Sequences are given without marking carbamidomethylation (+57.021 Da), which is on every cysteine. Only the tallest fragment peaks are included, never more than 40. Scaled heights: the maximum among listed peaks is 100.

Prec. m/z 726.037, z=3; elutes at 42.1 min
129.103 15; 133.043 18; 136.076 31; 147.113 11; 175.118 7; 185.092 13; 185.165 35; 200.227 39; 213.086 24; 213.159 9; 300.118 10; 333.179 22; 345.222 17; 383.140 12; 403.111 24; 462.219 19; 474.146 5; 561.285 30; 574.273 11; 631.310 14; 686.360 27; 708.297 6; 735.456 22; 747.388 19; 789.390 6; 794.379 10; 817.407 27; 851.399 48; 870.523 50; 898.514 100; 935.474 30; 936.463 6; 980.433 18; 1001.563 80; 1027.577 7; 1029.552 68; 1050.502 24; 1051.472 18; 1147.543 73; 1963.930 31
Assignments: y_1 +K at 147.113 | y_3 +GE at 333.179 | y_4 +E at 462.219 | y_5 +V at 561.285 | y_7 +SV at 747.388 | y_9 +ST at 935.474 | y_10 +D at 1050.502 | y_11 +P at 1147.543 | y_11++ at 574.273 | y_18 at 1963.930 | b_2 +IV at 213.159 | b_7 at 735.456 | b_8 +Y at 898.514 | b_9 +M at 1029.552 | y_1-H2O at 129.103 | a_2 at 185.165 | a_8 at 870.523 | a_9 at 1001.563 | internal-PD-CO at 185.092 | internal-PD at 213.086 | internal-PDS at 300.118 | internal-PRPTAY at 686.360 | immonium Y at 136.076
Putative peptide: IVPRPTAYMPDSTSVVEGEK (99%)
PTMs: none | Formula: C95H154N24O32S | Calculated mass: 2175.0882 Da | Backbone bonds with an ion: 11 of 19 | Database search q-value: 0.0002 | Source protein: Basigin (LOC726060, A0A7M7IUP5) | Residues: 194-213 | Protein's organism: Apis mellifera | Observed mass: 2175.089 Da | Residues whose order the peaks leave open: I1-V2, P3-A7, S12-T13, S14-V15, G18-E19

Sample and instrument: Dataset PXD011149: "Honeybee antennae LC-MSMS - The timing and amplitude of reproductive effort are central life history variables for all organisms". Taxon: Apis mellifera. Proteolysis: trypsin. Spectra from Q Exactive.